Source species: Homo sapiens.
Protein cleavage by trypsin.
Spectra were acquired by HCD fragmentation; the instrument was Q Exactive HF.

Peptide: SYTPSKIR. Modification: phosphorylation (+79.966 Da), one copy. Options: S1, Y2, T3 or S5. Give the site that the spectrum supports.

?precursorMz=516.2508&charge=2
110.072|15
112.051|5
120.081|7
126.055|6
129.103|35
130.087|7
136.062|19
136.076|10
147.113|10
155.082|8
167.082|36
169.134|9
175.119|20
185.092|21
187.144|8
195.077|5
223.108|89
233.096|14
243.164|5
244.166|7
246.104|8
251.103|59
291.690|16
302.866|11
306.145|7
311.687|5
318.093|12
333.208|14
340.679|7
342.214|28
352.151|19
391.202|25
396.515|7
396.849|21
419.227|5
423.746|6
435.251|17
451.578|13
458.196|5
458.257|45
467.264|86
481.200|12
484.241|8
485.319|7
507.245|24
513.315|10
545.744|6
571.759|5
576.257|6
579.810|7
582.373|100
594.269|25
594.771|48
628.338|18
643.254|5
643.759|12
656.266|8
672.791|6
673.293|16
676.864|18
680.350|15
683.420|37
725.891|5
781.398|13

The fragment evidence, y5(2+) at 340.679, b3 at 352.151 and y5 at 680.350, agrees with S5 but not with T3. With the modification on S5 there is a fit to b2 at 251.103, b3 at 352.151 and y6(2+) at 391.202; with it on Y2 there is not. Supporting ion data: b2 at 251.103, b3 at 352.151 and y6(2+) at 391.202. Fit: S5, not S1. The residue carrying it is S5: SYTPS[+79.9663]KIR.

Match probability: 0.99
What each peak is: 136.076 -> Imm-Y; 175.119 -> y1; 223.108 -> a2; 233.096 -> b2-H2O; 243.164 -> y4-H3PO4(2+); 251.103 -> b2; 291.690 -> y5-H3PO4(2+); 340.679 -> y5(2+); 342.214 -> y6-H3PO4(2+); 352.151 -> b3; 391.202 -> y6(2+); 423.746 -> y7-H3PO4(2+); 467.264 -> precursor-H3PO4(2+); 485.319 -> y4-H3PO4; 507.245 -> precursor-H2O(2+); 582.373 -> y5-H3PO4; 680.350 -> y5; 683.420 -> y6-H3PO4; 781.398 -> y6